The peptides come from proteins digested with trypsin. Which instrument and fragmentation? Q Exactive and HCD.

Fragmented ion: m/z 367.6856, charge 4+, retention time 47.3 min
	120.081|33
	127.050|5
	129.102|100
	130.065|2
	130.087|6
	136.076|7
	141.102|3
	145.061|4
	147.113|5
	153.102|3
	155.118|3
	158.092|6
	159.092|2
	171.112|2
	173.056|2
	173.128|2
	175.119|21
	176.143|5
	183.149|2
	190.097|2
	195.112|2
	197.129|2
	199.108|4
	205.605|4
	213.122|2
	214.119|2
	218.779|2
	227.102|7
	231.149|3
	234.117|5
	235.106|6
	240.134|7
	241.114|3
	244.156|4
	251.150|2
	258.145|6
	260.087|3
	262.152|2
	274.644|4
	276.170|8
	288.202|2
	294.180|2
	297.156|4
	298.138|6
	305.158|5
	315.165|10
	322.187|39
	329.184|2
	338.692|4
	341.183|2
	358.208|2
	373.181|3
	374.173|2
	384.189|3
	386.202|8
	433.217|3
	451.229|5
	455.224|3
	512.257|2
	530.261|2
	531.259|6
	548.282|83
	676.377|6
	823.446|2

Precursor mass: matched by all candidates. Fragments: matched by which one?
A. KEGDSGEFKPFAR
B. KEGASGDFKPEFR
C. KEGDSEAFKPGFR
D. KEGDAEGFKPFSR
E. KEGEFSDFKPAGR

B - KEGASGDFKPEFR. Matched b and y ions stand at 3 for A, 12 for B, 5 for C, 5 for D and 3 for E.

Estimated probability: 99%
Peak labels: 548.282: y4, 322.187: y2, 120.081: imm(F), 175.119: y1, 315.165: b3, 386.202: b4, 276.170: internal-FK, 240.134: b2-18, 227.102: internal-PE, 676.377: y5, 531.259: y4-17, 158.092: y1-17, 258.145: b2, 298.138: b3-17, 127.050: internal-SG-18, 451.229: y3, 305.158: y2-17, 274.644: y4^2+, 338.692: y5^2+, 199.108: internal-PE-28, 145.061: internal-SG, 297.156: b3-18, 260.087: internal-SGD, 455.224: b5-18, 433.217: y3-18, 530.261: b6, 358.208: a4, 374.173: internal-PEF, 173.056: internal-GD, 823.446: y6